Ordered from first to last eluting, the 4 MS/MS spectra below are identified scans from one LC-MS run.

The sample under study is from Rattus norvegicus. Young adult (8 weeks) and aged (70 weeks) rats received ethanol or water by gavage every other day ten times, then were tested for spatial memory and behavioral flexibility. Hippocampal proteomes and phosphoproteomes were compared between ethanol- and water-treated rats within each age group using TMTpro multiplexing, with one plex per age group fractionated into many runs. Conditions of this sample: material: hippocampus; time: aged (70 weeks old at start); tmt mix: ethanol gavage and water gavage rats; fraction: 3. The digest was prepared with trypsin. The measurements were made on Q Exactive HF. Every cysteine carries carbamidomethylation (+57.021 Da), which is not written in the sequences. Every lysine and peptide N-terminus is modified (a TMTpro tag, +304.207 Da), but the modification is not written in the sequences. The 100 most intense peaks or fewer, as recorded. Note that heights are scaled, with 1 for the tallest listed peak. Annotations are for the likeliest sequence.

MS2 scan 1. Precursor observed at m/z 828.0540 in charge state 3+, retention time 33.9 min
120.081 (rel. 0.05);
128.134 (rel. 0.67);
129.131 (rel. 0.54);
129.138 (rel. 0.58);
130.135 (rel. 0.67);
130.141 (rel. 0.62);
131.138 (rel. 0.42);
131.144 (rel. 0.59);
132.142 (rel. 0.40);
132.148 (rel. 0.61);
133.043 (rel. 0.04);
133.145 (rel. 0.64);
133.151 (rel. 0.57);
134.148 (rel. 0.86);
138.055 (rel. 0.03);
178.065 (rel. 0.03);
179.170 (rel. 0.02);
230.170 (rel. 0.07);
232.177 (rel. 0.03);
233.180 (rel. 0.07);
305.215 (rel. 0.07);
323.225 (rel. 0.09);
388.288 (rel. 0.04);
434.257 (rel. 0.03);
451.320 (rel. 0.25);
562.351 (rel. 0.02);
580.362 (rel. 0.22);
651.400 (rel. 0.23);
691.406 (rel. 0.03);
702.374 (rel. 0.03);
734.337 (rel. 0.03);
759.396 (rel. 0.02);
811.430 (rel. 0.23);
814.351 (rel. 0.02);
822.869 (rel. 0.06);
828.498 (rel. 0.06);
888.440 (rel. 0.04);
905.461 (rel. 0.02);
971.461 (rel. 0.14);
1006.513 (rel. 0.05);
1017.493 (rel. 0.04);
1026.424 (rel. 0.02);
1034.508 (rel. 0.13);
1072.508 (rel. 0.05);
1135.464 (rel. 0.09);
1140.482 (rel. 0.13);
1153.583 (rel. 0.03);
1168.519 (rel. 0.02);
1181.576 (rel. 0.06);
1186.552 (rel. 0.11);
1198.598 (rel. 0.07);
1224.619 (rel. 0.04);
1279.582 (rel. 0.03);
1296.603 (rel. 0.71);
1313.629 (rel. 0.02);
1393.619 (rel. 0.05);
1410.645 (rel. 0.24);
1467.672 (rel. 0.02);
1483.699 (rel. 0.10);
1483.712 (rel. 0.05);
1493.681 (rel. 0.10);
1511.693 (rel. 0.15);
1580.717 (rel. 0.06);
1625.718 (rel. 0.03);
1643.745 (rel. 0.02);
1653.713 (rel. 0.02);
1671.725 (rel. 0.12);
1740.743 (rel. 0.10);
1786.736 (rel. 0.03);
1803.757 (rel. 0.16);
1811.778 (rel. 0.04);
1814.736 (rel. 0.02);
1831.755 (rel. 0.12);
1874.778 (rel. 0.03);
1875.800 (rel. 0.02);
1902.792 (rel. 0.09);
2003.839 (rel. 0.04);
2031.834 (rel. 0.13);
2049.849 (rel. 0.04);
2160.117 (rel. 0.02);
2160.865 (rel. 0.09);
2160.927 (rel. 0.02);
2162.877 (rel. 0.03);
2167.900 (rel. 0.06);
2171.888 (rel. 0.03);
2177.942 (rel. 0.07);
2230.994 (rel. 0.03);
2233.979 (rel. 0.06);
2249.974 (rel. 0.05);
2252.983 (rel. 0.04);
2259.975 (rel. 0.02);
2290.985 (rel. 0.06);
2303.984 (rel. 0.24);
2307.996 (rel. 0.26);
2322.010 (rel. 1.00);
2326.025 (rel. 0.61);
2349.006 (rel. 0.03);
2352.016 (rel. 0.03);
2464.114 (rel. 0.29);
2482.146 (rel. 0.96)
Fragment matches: y(1) +K (451.320), y(2) +E (580.362), y(3) +A (651.400), y(4) +C (811.430), y(5) +C (971.461), y(6) +T (1072.508), y(7) +N (1186.552), b(1) +E (434.257), b(5) (905.461), b(6) +E (1034.508), b(7) +F (1181.576), b(8) +D (1296.603), b(9) +N (1410.645), b(10) +T (1511.693), b(11) +C (1671.725), b(12) +C (1831.755), b(13) +A (1902.792), b(14) +E (2031.834), y(2)-H2O (562.351), y(13)-H2O (1874.778), b(3)-NH3 (702.374), b(4)-NH3 (759.396), b(5)-NH3 (888.440), b(8)-NH3 (1279.582), b(9)-NH3 (1393.619), b(10)-H2O (1493.681), b(11)-H2O (1653.713), b(12)-NH3 (1814.736), a(3) (691.406), a(6) (1006.513), a(7) (1153.583), a(10) (1483.699), a(12) (1803.757), a(14) (2003.839), p (2482.146), F immonium (120.081), C(cam) immonium (133.043), tag ion (305.215), tag reporter (128.134), tag reporter (129.131), tag reporter (129.138), tag reporter (130.135), tag reporter (130.141), tag reporter (131.138), tag reporter (131.144), tag reporter (132.142), tag reporter (132.148), tag reporter (133.145), tag reporter (133.151), tag reporter (134.148)
Match: EREGEEFDNTCCAEK (0.99)
Modified residues: only the fixed ones; Protein: Potassium voltage-gated channel subfamily B member 1 (Kcnb1, P15387)

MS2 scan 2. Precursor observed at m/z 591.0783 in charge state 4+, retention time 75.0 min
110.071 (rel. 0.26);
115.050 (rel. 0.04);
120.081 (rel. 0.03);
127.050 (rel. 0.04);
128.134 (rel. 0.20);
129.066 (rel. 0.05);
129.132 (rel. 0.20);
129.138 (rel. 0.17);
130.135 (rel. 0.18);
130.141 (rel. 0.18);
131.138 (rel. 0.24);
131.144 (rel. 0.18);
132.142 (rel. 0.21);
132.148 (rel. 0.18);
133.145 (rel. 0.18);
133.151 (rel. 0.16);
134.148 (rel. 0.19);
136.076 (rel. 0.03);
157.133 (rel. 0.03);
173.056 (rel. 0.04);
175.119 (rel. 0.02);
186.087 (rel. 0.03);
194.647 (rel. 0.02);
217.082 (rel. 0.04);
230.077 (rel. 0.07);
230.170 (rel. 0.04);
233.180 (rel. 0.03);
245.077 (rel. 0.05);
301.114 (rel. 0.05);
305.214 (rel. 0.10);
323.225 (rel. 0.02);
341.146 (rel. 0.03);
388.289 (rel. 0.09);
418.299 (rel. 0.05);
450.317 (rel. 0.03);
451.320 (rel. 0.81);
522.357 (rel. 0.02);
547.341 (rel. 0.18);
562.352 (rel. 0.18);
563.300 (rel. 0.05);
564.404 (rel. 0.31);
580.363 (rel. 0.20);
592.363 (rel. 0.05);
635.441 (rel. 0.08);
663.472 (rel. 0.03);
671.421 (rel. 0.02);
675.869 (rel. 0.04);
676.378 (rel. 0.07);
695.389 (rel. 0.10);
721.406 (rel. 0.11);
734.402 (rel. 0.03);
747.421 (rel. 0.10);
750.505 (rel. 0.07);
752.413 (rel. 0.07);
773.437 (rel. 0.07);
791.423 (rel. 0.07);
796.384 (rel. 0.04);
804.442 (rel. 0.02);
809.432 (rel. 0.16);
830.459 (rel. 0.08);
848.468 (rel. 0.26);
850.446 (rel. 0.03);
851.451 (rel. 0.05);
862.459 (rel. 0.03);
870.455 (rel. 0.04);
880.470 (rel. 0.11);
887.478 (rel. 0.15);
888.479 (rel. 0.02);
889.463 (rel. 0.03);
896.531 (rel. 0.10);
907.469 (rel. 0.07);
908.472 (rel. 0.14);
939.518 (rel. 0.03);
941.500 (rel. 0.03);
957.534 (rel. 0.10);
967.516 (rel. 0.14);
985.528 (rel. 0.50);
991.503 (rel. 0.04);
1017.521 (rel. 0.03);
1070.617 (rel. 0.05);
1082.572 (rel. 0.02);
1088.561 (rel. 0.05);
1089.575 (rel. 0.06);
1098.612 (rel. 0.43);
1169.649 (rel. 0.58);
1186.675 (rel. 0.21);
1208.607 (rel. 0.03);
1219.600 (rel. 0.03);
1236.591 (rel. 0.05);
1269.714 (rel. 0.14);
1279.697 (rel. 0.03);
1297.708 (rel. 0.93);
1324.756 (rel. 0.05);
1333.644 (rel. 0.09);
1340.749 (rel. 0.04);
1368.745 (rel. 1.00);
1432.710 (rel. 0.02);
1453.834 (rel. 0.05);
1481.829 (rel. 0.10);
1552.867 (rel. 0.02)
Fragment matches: y(1) +K (451.320), y(2) +E (580.363), y(3) +D (695.389), y(4) +G (752.413), y(5) +G (809.432), y(6) +A (880.470), b(2) +EE (563.300), b(3) +L (676.378), b(4) +A (747.421), b(5) +T (848.468), b(6) +H (985.528), b(7) +L (1098.612), b(8) +A (1169.649), b(9) +Q (1297.708), b(10) +A (1368.745), b(11) +I (1481.829), b(12) +A (1552.867), y(2)-H2O (562.352), y(4)-H2O (734.402), y(5)-H2O (791.423), y(6)-H2O (862.459), b(5)-H2O (830.459), b(6)-H2O (967.516), b(9)-H2O (1279.697), b(10)-H2O++ (675.869), a(6) (957.534), a(7) (1070.617), a(9) (1269.714), a(10) (1340.749), a(11) (1453.834), internal-GG (115.050), internal-AG (129.066), internal-GD (173.056), internal-AGG (186.087), internal-DE-CO (217.082), internal-GGD (230.077), internal-DE (245.077), internal-AGGD (301.114), H immonium (110.071), tag ion (305.214), tag reporter (128.134), tag reporter (129.132), tag reporter (129.138), tag reporter (130.135), tag reporter (130.141), tag reporter (131.138), tag reporter (131.144), tag reporter (132.142), tag reporter (132.148), tag reporter (133.145), tag reporter (133.151), tag reporter (134.148)
Match: EELATHLAQAIAGGDEK (0.99)
Modified residues: only the fixed ones; Protein: Sharpin (Sharpin, Q9EQL9)

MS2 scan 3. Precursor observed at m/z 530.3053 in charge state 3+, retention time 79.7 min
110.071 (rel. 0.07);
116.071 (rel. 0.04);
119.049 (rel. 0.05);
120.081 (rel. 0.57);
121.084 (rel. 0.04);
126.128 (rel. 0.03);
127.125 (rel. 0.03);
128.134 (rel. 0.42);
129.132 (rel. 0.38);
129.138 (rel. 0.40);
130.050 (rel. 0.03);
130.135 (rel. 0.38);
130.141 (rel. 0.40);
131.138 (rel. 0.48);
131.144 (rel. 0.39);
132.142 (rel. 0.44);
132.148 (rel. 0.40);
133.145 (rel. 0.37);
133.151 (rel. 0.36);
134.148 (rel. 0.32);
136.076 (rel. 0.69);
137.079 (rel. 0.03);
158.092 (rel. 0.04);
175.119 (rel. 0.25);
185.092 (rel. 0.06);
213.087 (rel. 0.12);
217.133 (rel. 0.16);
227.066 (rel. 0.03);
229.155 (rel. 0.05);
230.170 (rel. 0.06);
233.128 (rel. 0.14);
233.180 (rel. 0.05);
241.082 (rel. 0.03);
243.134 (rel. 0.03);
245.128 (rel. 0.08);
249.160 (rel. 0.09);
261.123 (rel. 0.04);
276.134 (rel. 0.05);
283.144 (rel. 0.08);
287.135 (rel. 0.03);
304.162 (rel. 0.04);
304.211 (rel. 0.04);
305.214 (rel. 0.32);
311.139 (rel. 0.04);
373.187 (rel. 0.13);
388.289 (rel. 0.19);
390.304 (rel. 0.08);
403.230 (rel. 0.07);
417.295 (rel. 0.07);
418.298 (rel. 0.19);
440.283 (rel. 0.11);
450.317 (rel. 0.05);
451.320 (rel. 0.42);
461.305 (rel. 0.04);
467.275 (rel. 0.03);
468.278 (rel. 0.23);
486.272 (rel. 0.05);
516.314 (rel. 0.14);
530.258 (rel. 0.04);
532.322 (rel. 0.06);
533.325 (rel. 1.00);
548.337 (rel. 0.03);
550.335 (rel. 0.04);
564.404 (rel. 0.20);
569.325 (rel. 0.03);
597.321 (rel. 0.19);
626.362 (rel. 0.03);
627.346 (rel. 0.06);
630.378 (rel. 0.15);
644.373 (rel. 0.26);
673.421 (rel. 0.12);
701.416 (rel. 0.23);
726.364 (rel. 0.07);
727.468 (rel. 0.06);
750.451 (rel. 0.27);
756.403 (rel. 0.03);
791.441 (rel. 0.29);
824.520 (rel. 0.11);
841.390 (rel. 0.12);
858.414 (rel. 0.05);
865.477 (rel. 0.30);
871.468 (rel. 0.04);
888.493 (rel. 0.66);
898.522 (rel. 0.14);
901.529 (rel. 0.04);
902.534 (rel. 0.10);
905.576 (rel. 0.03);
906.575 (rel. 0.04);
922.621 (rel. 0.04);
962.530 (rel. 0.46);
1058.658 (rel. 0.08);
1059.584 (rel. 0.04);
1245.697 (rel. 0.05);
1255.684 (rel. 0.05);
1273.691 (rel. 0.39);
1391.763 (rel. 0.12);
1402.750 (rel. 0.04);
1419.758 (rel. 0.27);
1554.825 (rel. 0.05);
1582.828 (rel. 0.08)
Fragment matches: y(1) +R (175.119), y(2) +E (304.162), y(3) +V (403.230), y(4) +L (516.314), y(5) +Q (644.373), y(6) +F (791.441), y(7) +P (888.493), b(1) +I (418.298), b(2) +D (533.325), b(3) +P (630.378), b(4) +A (701.416), y(1)-NH3 (158.092), y(2)-NH3 (287.135), y(5)-H2O (626.362), y(5)-NH3 (627.346), y(7)-NH3 (871.468), a(1) (390.304), a(4) (673.421), internal-PFQ (373.187), internal-PFQL (486.272), F immonium (120.081), tag ion (305.214), tag reporter (126.128), tag reporter (127.125), tag reporter (128.134), tag reporter (129.132), tag reporter (129.138), tag reporter (130.135), tag reporter (130.141), tag reporter (131.138), tag reporter (131.144), tag reporter (132.142), tag reporter (132.148), tag reporter (133.145), tag reporter (133.151), tag reporter (134.148), F immonium isotope (121.084)
Match: IDPAPFQLVER (0.99)
Modified residues: only the fixed ones; Protein: Chloride channel protein 2 (Clcn2, P35525)

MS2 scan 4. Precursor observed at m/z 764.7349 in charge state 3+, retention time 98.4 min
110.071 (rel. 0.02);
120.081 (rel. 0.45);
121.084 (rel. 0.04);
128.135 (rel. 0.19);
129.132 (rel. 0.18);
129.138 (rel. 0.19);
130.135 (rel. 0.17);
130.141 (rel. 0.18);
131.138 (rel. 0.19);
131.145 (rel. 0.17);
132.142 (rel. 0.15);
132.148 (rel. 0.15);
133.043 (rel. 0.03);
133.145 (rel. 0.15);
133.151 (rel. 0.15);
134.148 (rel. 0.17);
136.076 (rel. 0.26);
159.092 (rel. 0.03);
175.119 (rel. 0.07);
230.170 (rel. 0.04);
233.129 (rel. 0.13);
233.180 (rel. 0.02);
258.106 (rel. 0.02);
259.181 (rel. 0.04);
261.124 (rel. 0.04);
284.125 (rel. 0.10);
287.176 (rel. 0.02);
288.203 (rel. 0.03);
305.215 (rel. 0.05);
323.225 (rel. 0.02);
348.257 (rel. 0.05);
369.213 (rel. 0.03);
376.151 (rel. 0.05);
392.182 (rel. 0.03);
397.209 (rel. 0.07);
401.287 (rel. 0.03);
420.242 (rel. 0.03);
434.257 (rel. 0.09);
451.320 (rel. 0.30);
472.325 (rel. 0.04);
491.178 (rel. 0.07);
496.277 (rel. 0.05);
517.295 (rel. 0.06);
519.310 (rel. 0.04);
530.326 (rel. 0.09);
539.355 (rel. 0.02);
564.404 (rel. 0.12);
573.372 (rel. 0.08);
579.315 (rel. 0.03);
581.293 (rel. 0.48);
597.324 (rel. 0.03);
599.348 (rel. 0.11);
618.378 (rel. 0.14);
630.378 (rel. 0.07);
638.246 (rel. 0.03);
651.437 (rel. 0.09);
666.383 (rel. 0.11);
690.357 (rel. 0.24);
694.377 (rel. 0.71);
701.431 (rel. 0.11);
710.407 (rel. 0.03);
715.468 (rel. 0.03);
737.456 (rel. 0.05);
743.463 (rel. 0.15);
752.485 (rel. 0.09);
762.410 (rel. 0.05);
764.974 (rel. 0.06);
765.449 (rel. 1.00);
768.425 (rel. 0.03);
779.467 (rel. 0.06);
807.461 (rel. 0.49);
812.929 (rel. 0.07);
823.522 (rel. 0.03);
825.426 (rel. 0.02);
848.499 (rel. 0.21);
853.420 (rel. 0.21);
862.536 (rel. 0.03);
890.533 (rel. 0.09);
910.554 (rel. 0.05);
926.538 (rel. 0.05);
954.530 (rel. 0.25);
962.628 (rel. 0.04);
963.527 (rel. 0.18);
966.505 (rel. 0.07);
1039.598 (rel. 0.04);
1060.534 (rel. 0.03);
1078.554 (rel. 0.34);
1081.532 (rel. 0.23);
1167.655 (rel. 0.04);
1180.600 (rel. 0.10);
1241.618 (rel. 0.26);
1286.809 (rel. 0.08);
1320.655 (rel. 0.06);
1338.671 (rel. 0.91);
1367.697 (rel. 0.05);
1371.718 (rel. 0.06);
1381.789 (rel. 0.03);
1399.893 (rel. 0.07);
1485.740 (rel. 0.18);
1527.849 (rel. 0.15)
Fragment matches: y(1) +R (175.119), y(2) +L (288.203), y(3) +I (401.287), y(4) +A (472.325), y(5) +T (573.372), y(6) +Q (701.431), y(7) +F (848.499), y(8) +D (963.527), y(9) +D (1078.554), y(10) +Y (1241.618), y(11) +P (1338.671), y(12) +F (1485.740), b(1) +E (434.257), b(2) +M(+15.99) (581.293), b(3) +L (694.377), b(4) +L (807.461), b(5) +F (954.530), y(9)-H2O (1060.534), y(11)-H2O (1320.655), b(2)-CH4SO (517.295), b(3)-CH4SO (630.378), b(4)-CH4SO (743.463), b(5)-CH4SO (890.533), a(3) (666.383), a(4) (779.467), a(5) (926.538), internal-PY-CO (233.129), internal-PY (261.124), internal-PYD (376.151), internal-PYDD (491.178), internal-PYDDF (638.246), F immonium (120.081), Y immonium (136.076), tag ion (305.215), tag reporter (128.135), tag reporter (129.132), tag reporter (129.138), tag reporter (130.135), tag reporter (130.141), tag reporter (131.138), tag reporter (131.145), tag reporter (132.142), tag reporter (132.148), tag reporter (133.145), tag reporter (133.151), tag reporter (134.148), F immonium isotope (121.084)
Match: EM(+15.99)LLFPYDDFQTAILR (0.99)
Modified residues: oxidation on M2; Protein: Dedicator of cytokinesis 9 (Dock9, F1LSM8)